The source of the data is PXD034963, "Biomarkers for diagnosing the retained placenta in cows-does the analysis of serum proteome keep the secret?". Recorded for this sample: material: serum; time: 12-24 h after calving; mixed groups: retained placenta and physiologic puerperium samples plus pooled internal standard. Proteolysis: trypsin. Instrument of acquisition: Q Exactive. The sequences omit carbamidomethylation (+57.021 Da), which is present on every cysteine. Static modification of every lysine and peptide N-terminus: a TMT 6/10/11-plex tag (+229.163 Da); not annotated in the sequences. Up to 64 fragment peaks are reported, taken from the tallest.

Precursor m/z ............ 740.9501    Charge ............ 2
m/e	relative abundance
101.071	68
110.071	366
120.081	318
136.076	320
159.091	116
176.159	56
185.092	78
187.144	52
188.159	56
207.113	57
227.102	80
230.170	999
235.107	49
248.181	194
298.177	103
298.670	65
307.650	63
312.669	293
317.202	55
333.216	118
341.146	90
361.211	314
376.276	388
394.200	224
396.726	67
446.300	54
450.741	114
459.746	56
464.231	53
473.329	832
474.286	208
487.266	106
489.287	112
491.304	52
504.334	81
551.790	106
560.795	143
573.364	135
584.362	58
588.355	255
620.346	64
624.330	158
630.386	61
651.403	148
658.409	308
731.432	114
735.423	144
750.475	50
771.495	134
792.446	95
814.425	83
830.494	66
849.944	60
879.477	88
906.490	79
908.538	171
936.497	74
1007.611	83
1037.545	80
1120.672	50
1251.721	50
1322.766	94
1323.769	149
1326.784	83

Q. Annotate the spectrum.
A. Q immonium 101.071, F immonium 120.081, intact tag 230.170, a1 333.216, b1 361.211, y1 376.276, a2 446.300, y2 504.334, b3 573.364, b4 630.386, y3 651.403, b5 731.432, y4 750.475, b6 830.494, y6 908.538, y7 1007.611

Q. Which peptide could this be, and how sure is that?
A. MLVGTVFQK
Estimated confidence: 0.99
Next best: nothing close

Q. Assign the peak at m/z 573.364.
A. The ion b3 accounts for m/z 573.364: the first 3 residues (MLV), charge 1+.

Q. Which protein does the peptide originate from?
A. Paraoxonase (PON1, Q2KIW1), residues 341 to 349.

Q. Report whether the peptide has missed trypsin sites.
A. The peptide contains none.

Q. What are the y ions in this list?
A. y1, y2, y3, y4, y6 and y7.